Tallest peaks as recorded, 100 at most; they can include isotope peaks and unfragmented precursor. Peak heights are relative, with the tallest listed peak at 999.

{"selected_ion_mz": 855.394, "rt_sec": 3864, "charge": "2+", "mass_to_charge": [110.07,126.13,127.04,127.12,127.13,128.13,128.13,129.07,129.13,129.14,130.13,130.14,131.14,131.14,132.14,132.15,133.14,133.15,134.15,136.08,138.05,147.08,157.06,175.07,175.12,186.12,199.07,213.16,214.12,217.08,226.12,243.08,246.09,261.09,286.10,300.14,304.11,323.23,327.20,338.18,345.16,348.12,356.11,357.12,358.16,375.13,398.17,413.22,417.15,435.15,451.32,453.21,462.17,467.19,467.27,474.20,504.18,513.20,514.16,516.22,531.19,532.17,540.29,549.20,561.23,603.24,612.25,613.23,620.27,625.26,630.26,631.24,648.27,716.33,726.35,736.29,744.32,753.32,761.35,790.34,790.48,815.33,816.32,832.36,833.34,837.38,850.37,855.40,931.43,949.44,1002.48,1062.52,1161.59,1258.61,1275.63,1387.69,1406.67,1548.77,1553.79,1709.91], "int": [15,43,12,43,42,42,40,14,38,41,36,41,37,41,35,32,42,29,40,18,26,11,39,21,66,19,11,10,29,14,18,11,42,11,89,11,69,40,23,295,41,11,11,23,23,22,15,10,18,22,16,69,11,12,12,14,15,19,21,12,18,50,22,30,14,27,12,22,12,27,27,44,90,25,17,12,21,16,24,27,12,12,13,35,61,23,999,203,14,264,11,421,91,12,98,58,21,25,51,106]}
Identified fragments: 126.13 reporter ion | 127.12 reporter ion | 127.13 reporter ion | 128.13 reporter ion | 128.13 reporter ion | 129.13 reporter ion | 129.14 reporter ion | 130.13 reporter ion | 130.14 reporter ion | 131.14 reporter ion | 131.14 reporter ion | 132.14 reporter ion | 132.15 reporter ion | 133.14 reporter ion | 133.15 reporter ion | 134.15 reporter ion | 136.08 immonium Y | 147.08 a2 | 157.06 b2-H2O | 175.07 b2 | 175.12 y1 | 186.12 int. NV-CO | 199.07 int. SE-H2O | 213.16 int. VL | 214.12 int. NV | 217.08 int. SE | 226.12 int. PQ | 243.08 int. EM-H2O | 246.09 int. MN | 261.09 int. EM | 286.10 b3-H2O | 304.11 b3 | 327.20 int. NVL | 338.18 y2 | 345.16 int. MNV | 348.12 int. SEM | 357.12 int. EMN-H2O | 375.13 int. EMN | 398.17 int. PQGD | 417.15 b4-H2O | 435.15 b4 | 453.21 y3 | 462.17 int. SEMN | 474.20 int. EMNV | 513.20 int. PQGDD | 531.19 b5-H2O | 532.17 b5-NH3 | 549.20 b5 | 620.27 a6 | 625.26 y5 | 630.26 b6-H2O | 631.24 b6-NH3 | 648.27 b6 | 736.29 y6-NH3 | 744.32 b7-NH3 | 753.32 y6 | 761.35 b7 | 832.36 y7-H2O | 833.34 y7-NH3 | 850.37 y7 | 855.40 parent++ | 931.43 y8-H2O | 949.44 y8 | 1062.52 y9 | 1161.59 y10 | 1258.61 y11-NH3 | 1275.63 y11 | 1406.67 y12
Assignment: SSEMNVLVPQGDDYR, 0.99
PTMs: none
Elemental formula: C71H112N20O27S
Theoretical neutral mass: 1708.7726 Da
Matched intensity: 85%
Backbone bonds with an ion: 12 of 14
From protein: Adenylyl cyclase-associated protein 2 (Cap2, P52481)
Position in protein: 437-451

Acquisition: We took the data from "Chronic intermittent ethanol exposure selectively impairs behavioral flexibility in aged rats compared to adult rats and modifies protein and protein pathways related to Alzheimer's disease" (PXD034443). This sample is of Rattus norvegicus origin. Sample conditions: material: hippocampus; time: young adult (8 weeks old at start); tmt mix: ethanol gavage and water gavage rats; fraction: 2. Digestion was done with trypsin. The instrument used was Q Exactive HF.